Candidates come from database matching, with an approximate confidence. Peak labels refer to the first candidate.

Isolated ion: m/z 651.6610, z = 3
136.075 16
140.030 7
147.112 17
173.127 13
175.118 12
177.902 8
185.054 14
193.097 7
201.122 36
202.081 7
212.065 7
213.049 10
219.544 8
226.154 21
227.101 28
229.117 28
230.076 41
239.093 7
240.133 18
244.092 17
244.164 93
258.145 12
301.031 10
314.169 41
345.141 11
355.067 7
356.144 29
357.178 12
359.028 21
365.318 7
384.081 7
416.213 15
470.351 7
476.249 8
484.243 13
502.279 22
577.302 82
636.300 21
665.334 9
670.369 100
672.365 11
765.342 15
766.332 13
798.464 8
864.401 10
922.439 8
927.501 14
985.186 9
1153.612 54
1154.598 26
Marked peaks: 175.118 (y1), 502.279 (y4), 670.369 (y6), 798.464 (y7), 927.501 (y8), 1153.612 (y10), 577.302 (y10++), 230.076 (b2), 212.065 (b2-H2O), 213.049 (b2-NH3), 202.081 (a2), 345.141 (TQD internal), 356.144 (PEE internal), 357.178 (QDL internal)
Candidate: DNTQDLLPEEKPAPVMR
ID confidence: 90%
Alternative assignments: none close
Modified residues: none | Elemental formula: C83H137N23O29S | Monoisotopic mass: 1951.9673 Da | Precursor mass error: -3.1 ppm | Share of listed intensity explained: 40% | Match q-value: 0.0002 | Protein: RNA polymerase sigma factor (rpoD, A0A0K2G796) | Species: Nitrospira moscoviensis | Observed mass: 1951.961 Da | Order taken from the database: D1-N2, T3-L7, P8-E9, P12-A13, P14-M16

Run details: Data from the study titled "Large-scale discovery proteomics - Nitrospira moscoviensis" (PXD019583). The sample was taken from Nitrospira moscoviensis. Digestion of the proteins employed trypsin. These spectra were measured on Q Exactive.